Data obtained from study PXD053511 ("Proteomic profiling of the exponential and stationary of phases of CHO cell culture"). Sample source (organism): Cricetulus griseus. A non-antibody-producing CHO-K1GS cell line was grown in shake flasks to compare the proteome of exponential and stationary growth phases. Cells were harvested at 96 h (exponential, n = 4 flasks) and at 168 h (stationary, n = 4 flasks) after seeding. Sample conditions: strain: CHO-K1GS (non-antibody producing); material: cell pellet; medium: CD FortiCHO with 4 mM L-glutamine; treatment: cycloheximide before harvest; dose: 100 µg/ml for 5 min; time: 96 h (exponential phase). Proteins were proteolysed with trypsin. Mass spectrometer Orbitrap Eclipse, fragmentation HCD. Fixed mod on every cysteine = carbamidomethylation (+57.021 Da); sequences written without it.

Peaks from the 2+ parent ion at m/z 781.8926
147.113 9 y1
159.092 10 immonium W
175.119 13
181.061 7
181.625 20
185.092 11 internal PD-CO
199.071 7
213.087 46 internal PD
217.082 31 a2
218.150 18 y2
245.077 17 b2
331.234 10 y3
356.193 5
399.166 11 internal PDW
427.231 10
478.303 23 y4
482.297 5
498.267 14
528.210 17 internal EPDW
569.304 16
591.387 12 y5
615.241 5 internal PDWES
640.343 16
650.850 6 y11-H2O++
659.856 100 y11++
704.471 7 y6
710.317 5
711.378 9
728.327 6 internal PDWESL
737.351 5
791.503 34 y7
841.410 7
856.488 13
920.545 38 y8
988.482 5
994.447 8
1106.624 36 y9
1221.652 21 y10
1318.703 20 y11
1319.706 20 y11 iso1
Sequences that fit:
1. DEPDWESLIFLAK | 99%
Mods: none; Backbone bonds with an ion: 11 of 12; Measured neutral mass: 1561.771 Da